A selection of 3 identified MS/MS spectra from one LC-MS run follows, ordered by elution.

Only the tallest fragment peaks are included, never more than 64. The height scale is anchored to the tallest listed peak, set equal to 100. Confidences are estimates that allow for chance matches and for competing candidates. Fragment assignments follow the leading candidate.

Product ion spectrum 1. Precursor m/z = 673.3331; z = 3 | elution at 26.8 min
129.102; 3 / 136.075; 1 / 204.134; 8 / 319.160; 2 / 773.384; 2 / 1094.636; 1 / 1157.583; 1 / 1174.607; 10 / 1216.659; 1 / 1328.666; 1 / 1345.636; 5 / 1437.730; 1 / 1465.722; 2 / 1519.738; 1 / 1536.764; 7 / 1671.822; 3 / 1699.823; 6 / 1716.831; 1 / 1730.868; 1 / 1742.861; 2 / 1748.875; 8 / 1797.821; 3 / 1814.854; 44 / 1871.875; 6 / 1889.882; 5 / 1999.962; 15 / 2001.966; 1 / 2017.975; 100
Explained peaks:
y2 +GK	204.13
y3 +D	319.16
y15	1748.88
b11	1174.61
b13 +QY	1465.72
b14 +A	1536.76
b15 +Y	1699.82
b16 +D	1814.85
b17 +G	1871.88
y1-H2O	129.10
y15-H2O	1730.87
b11-NH3	1157.58
b14-NH3	1519.74
b16-NH3	1797.82
a13	1437.73
a15	1671.82
parent	2017.98
immonium Y	136.08
Suggested sequence: GPDGRLLRGHDQYAYDGK
Confidence: good, 90%
Alternative assignments: none close
Formula: C87H132N28O28
Error: +0.4 ppm
Order taken from the database: G1-D3, G4-D11, Q12-Y13

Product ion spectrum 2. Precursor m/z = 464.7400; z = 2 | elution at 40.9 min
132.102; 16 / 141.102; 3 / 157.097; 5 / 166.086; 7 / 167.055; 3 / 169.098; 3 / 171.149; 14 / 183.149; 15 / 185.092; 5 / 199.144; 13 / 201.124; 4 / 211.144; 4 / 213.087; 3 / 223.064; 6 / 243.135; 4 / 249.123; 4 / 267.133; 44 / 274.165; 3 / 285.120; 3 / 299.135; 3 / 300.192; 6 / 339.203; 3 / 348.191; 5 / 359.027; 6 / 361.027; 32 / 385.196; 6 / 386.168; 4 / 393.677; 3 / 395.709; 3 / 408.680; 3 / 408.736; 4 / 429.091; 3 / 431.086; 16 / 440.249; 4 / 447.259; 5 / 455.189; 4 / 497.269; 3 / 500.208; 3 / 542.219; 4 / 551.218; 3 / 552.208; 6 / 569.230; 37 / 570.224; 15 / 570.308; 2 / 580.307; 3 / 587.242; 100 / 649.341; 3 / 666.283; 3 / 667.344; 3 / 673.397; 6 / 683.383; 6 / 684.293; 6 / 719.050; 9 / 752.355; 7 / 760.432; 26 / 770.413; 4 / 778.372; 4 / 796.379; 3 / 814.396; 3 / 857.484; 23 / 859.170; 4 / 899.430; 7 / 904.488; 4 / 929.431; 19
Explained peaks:
y1 +I	132.10
b2 +SP	185.09
b3 +N	299.14
b4 +S	386.17
b6 +SN	587.24
b7 +P	684.29
b5-H2O	455.19
b6-H2O	569.23
b7-H2O	666.28
a2	157.10
int. PNSSN	500.21
Suggested sequence: SPNSSNPII
Confidence: firm, 98%
Alternative assignments: none close
Formula: C39H65N11O15
Error: -0.8 ppm
Order taken from the database: S1-P2, S5-N6

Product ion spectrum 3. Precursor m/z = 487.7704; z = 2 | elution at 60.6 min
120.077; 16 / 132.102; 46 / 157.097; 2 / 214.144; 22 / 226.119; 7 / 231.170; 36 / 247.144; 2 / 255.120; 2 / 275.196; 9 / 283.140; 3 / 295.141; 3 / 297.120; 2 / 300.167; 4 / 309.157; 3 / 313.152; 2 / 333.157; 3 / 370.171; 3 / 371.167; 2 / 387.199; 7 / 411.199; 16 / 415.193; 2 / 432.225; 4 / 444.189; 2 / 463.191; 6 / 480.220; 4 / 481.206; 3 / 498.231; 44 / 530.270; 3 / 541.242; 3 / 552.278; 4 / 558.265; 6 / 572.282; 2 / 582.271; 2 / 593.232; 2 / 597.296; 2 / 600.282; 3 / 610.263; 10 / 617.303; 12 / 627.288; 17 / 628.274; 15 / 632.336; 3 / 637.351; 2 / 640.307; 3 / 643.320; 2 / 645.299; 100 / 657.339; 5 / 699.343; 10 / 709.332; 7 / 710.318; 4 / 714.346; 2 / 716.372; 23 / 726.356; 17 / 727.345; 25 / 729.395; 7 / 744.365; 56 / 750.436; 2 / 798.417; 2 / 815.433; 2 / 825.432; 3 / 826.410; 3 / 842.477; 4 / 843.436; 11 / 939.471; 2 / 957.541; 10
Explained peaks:
y1 +L	132.10
y2 +V	231.17
b3 +SPQ	313.15
b4 +G	370.17
b5 +Q	498.23
b6 +F	645.30
b7 +V	744.37
b8 +V	843.44
b3-H2O	295.14
b5-H2O	480.22
b5-NH3	481.21
b6-H2O	627.29
b6-NH3	628.27
b7-H2O	726.36
b7-NH3	727.35
b8-H2O	825.43
b8-NH3	826.41
a2	157.10
a6	617.30
a7	716.37
int. PQ	226.12
int. FV	247.14
int. PQG	283.14
int. GQF	333.16
int. PQGQ	411.20
int. GQFV	432.23
int. PQGQF	558.27
int. PQGQFV	657.34
Suggested sequence: SPQGQFVVL
Confidence: firm, 98%
Alternative assignments: none close
Formula: C45H71N11O13
Error: +3.0 ppm
Order taken from the database: S1-Q3

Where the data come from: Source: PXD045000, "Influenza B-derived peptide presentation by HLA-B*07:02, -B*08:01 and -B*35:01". Source species: Homo sapiens. Cryomilled cell lysis, HLA-I immunoaffinity purification with W6/32, acid elution, RP-HPLC fractionation pooled into 9 pools, iRT peptides spiked; DDA LC-MS/MS on Q Exactive Plus. Experimental condition: strain: C1R.B*07:02; material: B-lymphoblastoid cells; genotype: transfected with HLA-B*07:02; treatment: uninfected; extract: HLA class I peptides immunopurified with W6/32 antibody; fraction: pool 2. The analysis was done without digesting the sample with a protease.